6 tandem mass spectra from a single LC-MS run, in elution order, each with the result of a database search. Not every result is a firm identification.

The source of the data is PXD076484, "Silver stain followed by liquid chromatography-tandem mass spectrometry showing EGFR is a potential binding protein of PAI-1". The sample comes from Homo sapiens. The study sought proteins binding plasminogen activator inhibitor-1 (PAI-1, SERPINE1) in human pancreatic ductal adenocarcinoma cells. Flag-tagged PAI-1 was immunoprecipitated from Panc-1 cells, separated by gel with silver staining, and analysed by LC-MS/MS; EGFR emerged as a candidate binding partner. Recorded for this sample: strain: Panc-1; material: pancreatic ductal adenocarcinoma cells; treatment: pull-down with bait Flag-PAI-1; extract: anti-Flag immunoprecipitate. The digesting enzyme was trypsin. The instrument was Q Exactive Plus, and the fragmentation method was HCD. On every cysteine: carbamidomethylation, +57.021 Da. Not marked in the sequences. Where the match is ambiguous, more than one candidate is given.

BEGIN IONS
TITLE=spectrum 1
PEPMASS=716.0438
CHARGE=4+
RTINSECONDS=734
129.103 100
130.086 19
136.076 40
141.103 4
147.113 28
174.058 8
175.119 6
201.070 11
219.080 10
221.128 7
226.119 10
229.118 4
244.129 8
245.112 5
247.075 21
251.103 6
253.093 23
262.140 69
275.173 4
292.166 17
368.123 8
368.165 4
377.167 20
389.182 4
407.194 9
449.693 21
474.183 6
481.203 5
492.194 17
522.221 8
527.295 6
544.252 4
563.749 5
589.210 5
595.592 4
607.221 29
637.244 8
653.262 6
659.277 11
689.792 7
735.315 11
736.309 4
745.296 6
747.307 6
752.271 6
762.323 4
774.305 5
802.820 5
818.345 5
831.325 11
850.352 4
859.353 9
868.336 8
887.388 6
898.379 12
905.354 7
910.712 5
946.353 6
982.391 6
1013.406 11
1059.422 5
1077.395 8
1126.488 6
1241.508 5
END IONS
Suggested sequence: unassigned
Neutral mass: 2860.146 Da

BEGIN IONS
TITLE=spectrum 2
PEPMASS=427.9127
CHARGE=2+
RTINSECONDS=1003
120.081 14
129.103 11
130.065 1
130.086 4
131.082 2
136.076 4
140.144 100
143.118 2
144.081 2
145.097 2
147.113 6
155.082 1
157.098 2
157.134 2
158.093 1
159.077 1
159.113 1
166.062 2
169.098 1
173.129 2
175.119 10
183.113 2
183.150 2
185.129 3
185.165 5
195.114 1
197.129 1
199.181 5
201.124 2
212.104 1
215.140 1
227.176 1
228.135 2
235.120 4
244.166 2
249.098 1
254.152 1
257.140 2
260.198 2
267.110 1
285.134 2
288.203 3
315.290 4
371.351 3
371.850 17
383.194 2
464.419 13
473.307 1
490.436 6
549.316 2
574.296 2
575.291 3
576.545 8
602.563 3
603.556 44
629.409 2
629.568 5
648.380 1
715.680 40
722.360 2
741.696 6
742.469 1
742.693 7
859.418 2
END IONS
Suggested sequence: unassigned
Neutral mass: 853.811 Da

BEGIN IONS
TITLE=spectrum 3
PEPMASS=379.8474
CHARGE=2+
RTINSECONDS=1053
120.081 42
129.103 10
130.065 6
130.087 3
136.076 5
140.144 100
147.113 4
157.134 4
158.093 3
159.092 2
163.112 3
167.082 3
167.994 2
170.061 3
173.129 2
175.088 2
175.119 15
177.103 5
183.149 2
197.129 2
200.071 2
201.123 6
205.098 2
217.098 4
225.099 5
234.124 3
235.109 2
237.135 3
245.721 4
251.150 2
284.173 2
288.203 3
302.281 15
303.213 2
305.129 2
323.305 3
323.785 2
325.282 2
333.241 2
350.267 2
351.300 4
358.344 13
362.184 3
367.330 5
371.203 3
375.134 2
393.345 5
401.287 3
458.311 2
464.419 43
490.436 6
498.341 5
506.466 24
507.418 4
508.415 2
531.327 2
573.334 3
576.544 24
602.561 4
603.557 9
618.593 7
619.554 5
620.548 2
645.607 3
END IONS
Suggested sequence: unidentified
Neutral mass: 757.680 Da

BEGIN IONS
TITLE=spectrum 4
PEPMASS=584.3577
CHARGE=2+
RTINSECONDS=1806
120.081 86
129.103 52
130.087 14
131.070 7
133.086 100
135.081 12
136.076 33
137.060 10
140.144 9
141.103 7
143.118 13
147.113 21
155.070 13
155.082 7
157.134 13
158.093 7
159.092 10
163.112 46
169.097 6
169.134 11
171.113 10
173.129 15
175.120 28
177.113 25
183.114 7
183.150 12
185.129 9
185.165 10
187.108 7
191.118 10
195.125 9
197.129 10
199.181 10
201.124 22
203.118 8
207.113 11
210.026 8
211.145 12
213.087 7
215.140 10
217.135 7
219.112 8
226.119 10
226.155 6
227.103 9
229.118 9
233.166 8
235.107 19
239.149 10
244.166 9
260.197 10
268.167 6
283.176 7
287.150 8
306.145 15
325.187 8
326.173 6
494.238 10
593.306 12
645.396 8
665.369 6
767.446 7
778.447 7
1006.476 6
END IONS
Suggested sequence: no reliable match
Neutral mass: 1166.701 Da

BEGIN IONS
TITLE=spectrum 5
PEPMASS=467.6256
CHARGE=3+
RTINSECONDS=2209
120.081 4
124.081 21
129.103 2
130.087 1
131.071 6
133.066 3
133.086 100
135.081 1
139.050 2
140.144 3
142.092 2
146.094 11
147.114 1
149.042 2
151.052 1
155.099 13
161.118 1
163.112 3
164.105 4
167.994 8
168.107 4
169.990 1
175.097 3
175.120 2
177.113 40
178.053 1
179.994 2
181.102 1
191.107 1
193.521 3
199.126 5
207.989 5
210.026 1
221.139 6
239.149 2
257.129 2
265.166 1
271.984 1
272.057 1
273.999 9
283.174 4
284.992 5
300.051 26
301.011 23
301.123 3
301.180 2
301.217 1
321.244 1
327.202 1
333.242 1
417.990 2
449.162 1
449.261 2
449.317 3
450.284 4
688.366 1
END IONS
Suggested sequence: not identified
Neutral mass: 1399.855 Da

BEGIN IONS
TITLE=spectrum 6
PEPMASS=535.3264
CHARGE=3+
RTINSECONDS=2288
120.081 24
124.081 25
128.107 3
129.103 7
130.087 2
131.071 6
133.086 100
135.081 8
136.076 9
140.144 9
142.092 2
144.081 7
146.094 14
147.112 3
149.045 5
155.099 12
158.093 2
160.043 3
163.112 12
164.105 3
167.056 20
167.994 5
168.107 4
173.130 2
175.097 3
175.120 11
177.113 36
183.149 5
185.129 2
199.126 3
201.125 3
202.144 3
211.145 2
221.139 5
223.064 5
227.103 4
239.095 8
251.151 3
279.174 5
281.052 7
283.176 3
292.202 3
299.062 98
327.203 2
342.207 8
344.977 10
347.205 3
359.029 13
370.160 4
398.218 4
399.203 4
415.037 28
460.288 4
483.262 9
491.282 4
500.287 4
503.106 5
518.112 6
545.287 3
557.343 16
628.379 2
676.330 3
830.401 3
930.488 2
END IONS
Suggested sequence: not identified
Neutral mass: 1602.957 Da